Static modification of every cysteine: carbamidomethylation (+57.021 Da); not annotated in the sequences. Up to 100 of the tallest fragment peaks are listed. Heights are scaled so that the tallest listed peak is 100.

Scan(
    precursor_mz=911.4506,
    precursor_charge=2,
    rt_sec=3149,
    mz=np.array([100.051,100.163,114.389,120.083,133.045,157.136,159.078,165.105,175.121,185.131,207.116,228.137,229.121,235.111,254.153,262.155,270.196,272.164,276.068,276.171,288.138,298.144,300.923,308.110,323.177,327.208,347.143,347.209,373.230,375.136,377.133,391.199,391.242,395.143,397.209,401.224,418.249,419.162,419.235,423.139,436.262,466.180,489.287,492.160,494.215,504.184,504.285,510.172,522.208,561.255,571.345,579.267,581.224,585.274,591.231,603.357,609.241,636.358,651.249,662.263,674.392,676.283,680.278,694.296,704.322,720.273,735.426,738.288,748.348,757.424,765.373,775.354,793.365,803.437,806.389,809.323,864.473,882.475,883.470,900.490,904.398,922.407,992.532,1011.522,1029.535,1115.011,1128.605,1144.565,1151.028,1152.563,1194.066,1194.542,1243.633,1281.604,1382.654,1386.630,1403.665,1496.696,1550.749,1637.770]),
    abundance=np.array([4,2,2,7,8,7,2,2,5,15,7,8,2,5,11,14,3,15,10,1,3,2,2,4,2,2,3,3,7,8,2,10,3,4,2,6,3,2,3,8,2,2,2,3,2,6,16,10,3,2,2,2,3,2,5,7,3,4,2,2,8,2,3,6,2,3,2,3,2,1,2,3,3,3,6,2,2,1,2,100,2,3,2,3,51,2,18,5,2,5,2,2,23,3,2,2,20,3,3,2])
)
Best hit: LASFCDVEPEAVIESR
Conf.: 0.99
Modifications: only the fixed ones
Error: +13.8 ppm
Share of listed intensity explained: 78%
Bonds covered: 14 of 15
Organism: Carnobacterium maltaromaticum
Order not shown by the fragments: L1-A2
Peak identities: 120.083 imm. F | 133.045 imm. C(cam) | 157.136 a_2+ | 159.078 internal AS | 175.121 y_1+ | 185.131 b_2+ | 207.116 internal SF-CO | 229.121 internal VE | 235.111 internal SF | 254.153 b_3-H2O+ | 262.155 y_2+ | 272.164 b_3+ | 276.068 internal CD | 298.144 internal PEA | 308.110 internal FC | 375.136 internal CDV | 377.133 internal SFC-H2O | 391.199 y_3+ | 391.242 a_4+ | 395.143 internal SFC | 401.224 b_4-H2O+ | 419.235 b_4+ | 423.139 internal FCD | 466.180 internal ASFC | 504.184 internal CDVE | 504.285 y_4+ | 510.172 internal SFCD | 522.208 internal FCDV | 561.255 b_5-H2O+ | 579.267 b_5+ | 603.357 y_5+ | 674.392 y_6+ | 676.283 b_6-H2O+ | 694.296 b_6+ | 765.373 a_7+ | 775.354 b_7-H2O+ | 793.365 b_7+ | 803.437 y_7+ | 882.475 y_8-H2O+ | 883.470 y_8-NH3+ | 900.490 y_8+ | 904.398 b_8-H2O+ | 922.407 b_8+ | 1011.522 y_9-H2O+ | 1029.535 y_9+ | 1128.605 y_10+ | 1243.633 y_11+ | 1386.630 y_12-NH3+ | 1403.665 y_12+ | 1550.749 y_13+ | 1637.770 y_14+
Likely also present: INVNTECQEVFAAATR (2+), giving 228.137 b_2+ | 276.171 y_2+ | 327.208 b_3+ | 347.209 y_3+ | 418.249 y_4+ | 489.287 y_5+ | 636.358 y_6+ | 735.426 y_7+ | 864.473 y_8+ | 992.532 y_9+ | 1152.563 y_10+ | 1281.604 y_11+ | 1382.654 y_12+ | 1496.696 y_13+

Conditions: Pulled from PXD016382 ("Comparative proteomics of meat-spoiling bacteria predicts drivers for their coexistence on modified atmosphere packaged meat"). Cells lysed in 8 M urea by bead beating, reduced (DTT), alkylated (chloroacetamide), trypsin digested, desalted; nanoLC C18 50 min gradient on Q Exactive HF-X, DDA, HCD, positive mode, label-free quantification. Experimental condition: material: bacterial cells; medium: meat simulation medium; time: exponential growth phase. The protease used was trypsin. Instrument: Q Exactive HF-X; fragmentation: HCD.